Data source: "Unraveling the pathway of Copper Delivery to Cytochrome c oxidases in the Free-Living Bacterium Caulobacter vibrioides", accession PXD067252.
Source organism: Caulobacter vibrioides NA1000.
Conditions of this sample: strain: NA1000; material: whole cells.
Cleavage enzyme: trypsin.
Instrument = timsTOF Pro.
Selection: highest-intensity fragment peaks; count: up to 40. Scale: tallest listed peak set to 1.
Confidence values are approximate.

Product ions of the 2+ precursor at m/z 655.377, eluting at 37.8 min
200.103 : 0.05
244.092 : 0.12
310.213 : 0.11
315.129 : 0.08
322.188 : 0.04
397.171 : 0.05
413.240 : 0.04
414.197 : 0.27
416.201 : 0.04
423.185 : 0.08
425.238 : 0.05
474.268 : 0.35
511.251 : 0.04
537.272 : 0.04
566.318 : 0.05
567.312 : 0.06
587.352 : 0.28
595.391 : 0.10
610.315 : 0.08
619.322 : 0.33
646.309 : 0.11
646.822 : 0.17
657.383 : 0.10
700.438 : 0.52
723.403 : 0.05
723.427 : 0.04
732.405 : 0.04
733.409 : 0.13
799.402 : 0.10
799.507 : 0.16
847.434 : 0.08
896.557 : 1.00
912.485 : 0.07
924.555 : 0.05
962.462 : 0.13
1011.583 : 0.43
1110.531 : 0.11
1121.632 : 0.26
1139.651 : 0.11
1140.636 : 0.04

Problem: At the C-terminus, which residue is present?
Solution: Arginine (R)

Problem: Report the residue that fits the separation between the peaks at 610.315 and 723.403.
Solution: It works out to 113.088, which fits leucine or isoleucine (L/I) (residue mass 113.084).

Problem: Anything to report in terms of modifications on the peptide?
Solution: No modifications to list.

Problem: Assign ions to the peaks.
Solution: 474.268 -> y4 | 587.352 -> y5 | 700.438 -> y6 | 799.507 -> y7 | 896.557 -> y8 | 1011.583 -> y9 | 1139.651 -> y10 | 414.197 -> b4 | 511.251 -> b5 | 610.315 -> b6 | 723.403 -> b7 | 1121.632 -> y10-H2O | 397.171 -> b4-NH3 | 244.092 -> internal QD | 310.213 -> internal PVL | 315.129 -> internal AQD | 413.240 -> internal IEIG | 425.238 -> internal DPVL

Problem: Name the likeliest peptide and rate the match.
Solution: VAQDPVLIEIGR - 99%
Likely interfering peptide: QAFDDLPAEFR/2 at m/z 654.81, with 200.103 -> b2 | 322.188 -> y2 | 619.322 -> y5 | 732.405 -> y6 | 847.434 -> y7 | 962.462 -> y8